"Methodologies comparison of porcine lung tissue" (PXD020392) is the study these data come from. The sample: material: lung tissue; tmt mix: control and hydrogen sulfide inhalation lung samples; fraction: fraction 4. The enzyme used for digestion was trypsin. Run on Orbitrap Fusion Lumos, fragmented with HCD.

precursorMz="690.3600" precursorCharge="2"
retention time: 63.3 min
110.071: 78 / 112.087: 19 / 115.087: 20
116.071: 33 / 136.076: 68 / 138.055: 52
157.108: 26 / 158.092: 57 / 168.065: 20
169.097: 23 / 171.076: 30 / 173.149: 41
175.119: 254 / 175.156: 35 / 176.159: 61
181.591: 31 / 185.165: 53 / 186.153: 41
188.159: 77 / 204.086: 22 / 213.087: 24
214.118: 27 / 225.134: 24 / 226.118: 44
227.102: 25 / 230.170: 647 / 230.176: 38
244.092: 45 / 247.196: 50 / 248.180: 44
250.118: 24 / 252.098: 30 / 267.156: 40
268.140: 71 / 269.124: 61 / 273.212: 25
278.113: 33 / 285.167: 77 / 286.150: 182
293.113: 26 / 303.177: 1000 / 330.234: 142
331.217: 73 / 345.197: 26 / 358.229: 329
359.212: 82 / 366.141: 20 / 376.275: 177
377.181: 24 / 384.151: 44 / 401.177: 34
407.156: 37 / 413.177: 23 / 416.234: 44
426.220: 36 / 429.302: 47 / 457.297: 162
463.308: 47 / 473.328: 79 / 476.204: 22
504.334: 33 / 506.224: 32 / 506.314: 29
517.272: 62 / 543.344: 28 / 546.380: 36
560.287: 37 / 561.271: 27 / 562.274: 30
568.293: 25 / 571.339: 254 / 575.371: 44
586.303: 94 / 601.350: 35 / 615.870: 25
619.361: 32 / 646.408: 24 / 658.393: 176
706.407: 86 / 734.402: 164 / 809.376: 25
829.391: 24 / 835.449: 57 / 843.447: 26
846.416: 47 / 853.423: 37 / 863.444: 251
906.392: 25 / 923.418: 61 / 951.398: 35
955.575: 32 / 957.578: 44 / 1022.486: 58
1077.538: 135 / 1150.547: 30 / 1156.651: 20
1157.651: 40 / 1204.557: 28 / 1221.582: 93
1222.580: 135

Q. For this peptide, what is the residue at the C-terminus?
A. The residue is arginine (R).

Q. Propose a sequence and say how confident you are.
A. [TMT6plex]-QVNYEVDQR
Estimated probability: 0.99

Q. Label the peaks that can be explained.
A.
m/z 303.18: y2
m/z 230.17: whole tag
m/z 358.23: b1
m/z 175.12: y1
m/z 571.34: b3
m/z 863.44: b5
m/z 286.15: y2-NH3
m/z 734.40: b4
m/z 457.30: b2
m/z 330.23: a1
m/z 1077.54: b7
m/z 706.41: a4
m/z 285.17: y2-H2O
m/z 136.08: Imm-Y
m/z 517.27: y4
m/z 923.42: y7
m/z 1022.49: y8
m/z 158.09: y1-NH3
m/z 835.45: a5
m/z 846.42: b5-NH3
m/z 429.30: a2
m/z 244.09: int. DQ
m/z 407.16: int. NYE
m/z 401.18: y3-NH3
m/z 278.11: int. NY
m/z 506.22: int. VNYE
m/z 543.34: a3
m/z 214.12: int. VN
m/z 293.11: int. YE
m/z 157.11: y1-H2O
m/z 809.38: y6
m/z 906.39: y7-NH3
m/z 377.18: int. VNY
m/z 250.12: int. NY-CO
m/z 112.09: Imm-R-NH3

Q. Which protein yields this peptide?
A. Acetyl-CoA carboxylase 1 (ACACA, A0A0B8RW56), residues 1339 to 1347.

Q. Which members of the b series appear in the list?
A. b1, b2, b3, b4, b5 and b7.

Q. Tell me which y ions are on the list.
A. y1, y2, y4, y6, y7 and y8.

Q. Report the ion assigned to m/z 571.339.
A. The annotation at m/z 571.339 is b3, which stands for the first 3 residues (QVN), charge 1+.